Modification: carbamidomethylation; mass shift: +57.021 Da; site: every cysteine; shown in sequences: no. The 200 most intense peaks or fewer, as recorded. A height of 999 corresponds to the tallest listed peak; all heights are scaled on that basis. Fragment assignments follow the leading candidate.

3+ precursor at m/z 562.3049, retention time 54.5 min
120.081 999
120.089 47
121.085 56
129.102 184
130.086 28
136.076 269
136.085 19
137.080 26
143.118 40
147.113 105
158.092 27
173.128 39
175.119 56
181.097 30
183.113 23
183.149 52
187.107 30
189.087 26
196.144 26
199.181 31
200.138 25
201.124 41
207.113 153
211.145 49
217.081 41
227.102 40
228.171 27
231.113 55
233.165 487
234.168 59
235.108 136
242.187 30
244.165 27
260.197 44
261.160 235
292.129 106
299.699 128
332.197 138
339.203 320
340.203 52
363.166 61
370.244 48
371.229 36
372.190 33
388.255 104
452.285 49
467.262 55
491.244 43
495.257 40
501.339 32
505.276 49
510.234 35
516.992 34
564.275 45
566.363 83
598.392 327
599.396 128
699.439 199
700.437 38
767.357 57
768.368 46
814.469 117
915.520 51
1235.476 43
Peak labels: 147.113 is y1 | 260.197 is y2 | 388.255 is y3 | 501.339 is y4 | 598.392 is y5 | 299.699 is y5(2+) | 699.439 is y6 | 814.469 is y7 | 915.520 is y8 | 261.160 is b2 | 332.197 is b3 | 495.257 is b4 | 129.102 is y1-H2O | 130.086 is y1-NH3 | 242.187 is y2-H2O | 370.244 is y3-H2O | 371.229 is y3-NH3 | 233.165 is a2 | 467.262 is a4 | 183.149 is internal-PL-CO | 189.087 is internal-TD-CO | 207.113 is internal-AY-CO | 211.145 is internal-PL | 217.081 is internal-TD | 235.108 is internal-AY | 292.129 is internal-YQ | 339.203 is internal-PLQ | 363.166 is internal-AYQ | 452.285 is internal-PLQI | 510.234 is internal-AYQF | 120.081 is imm. F | 136.076 is imm. Y | 121.085 is imm. F+i | 137.080 is imm. Y+i | 234.168 is a2+i | 340.203 is internal-PLQ+i | 599.396 is y5+i | 700.437 is y6+i
Sequences that fit:
#1 FIAYQFTDTPLQIK (almost certain, 99%)
Theoretical neutral mass: 1683.8872 Da
Bond coverage: 11 of 13
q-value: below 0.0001
Protein: Transcription elongation factor SPT5 (SUPT5H, O00267)
Protein's organism: Homo sapiens
Neutral mass: 1683.893 Da
Order not shown by the fragments: F1-I2, Q5-F6

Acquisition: Sample origin: Homo sapiens. Sample conditions: strain: HEK293T; material: cells; treatment: paclitaxel (mitotic arrest); time: mitosis; medium: DMEM with 10% fetal bovine serum; extract: anti-FLAG immunoprecipitation, in-gel digest. The peptides result from digestion with trypsin. Instrument: Q Exactive HF; fragmentation: HCD.